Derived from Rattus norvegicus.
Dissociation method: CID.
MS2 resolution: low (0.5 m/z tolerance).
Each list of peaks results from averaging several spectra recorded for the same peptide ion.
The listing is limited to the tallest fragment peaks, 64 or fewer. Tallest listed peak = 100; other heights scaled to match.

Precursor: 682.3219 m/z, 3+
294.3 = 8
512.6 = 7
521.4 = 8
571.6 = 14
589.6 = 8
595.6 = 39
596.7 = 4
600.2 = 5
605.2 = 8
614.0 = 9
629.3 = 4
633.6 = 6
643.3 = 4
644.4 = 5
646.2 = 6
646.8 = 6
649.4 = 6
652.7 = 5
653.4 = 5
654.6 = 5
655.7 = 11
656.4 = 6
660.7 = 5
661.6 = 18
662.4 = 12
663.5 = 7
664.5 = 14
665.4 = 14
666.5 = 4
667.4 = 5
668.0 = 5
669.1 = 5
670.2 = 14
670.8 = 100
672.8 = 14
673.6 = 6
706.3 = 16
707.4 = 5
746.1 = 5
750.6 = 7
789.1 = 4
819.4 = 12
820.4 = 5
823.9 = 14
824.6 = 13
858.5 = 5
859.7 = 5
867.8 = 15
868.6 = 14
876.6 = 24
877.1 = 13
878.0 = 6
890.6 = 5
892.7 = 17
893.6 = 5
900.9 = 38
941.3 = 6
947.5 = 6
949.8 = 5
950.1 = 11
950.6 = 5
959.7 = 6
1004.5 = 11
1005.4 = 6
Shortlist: {"FNHFDKDHGGALGPEEFK": "99%"}
Formula: C93H129N25O28; Calculated monoisotopic mass: 2043.9439 Da; Intensity explained: 45%; Bonds covered: 11 of 17; From protein: Alpha-actinin-4 (Actn4, Q9QXQ0); Stretches of unproven order: F1-N2, F4-D7, P14-E16
Marked peaks: 294.3 y2 | 571.6 y11 2+ | 595.6 y16 3+ | 614.0 b11 2+ | 643.3 b5-H2O | 649.4 y5 | 670.8 b12 2+ | 706.3 y6 | 707.4 y6 iso1 | 819.4 y7 | 820.4 y7 iso1 | 823.9 y15 2+ | 876.6 b16 2+ | 890.6 y8 | 892.7 y16 2+ | 947.5 y9 | 950.1 b17 2+ | 1004.5 y10 | 1005.4 y10 iso1